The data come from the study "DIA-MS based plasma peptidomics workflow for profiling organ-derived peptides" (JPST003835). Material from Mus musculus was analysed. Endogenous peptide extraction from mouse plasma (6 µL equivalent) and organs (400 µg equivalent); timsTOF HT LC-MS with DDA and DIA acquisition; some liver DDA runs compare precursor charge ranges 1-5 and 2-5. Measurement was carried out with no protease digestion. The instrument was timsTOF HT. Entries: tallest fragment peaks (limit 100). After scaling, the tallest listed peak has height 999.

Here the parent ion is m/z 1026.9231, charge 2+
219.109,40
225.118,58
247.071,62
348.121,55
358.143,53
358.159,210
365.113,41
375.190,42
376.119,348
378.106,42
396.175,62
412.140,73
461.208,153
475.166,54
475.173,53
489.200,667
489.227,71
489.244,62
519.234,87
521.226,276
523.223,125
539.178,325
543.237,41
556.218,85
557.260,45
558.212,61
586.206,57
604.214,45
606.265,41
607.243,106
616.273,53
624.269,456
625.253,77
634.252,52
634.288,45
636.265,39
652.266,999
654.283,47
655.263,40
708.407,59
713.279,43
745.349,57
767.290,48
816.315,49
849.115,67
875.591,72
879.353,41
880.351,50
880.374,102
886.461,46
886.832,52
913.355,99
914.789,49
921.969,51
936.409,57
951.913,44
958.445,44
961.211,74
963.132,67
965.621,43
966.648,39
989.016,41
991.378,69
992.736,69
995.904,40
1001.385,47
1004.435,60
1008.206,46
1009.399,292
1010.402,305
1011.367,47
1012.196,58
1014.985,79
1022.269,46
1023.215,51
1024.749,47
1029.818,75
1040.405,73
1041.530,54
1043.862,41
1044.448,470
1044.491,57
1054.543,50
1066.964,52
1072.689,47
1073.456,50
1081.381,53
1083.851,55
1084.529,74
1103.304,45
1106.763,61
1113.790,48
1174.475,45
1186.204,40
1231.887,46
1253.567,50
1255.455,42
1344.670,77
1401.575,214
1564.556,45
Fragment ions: 247.071 is b2; 348.121 is a3; 358.143 is int(PME); 358.159 is int(DEL); 375.190 is y4; 376.119 is b3; 461.208 is a4; 489.200 is b4; 489.227 is y5; 521.226 is int(DELY); 543.237 is y6-NH3; 624.269 is a5; 634.252 is b5-H2O; 652.266 is b5; 713.279 is int(PMEPEE); 880.351 is b7; 991.378 is b8-H2O; 1009.399 is b8; 1010.402 is b8 13C; 1044.448 is y10; 1401.575 is y13
Matches:
  MDELYPMEPEEEANGGEI, probability 90%
Mods: none
Chemical formula: C86H129N19O35S2
Calculated monoisotopic mass: 2051.8340 Da
Mass error: -1.1 ppm
Explained intensity: 51%
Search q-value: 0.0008
Source protein: Proenkephalin-A (Penk, P22005)
Residues: 114-131
Organism: Mus musculus
Precursor neutral mass: 2051.832 Da
Order not shown by the fragments: M1-D2, P6-M7, P9-A13, G15-I18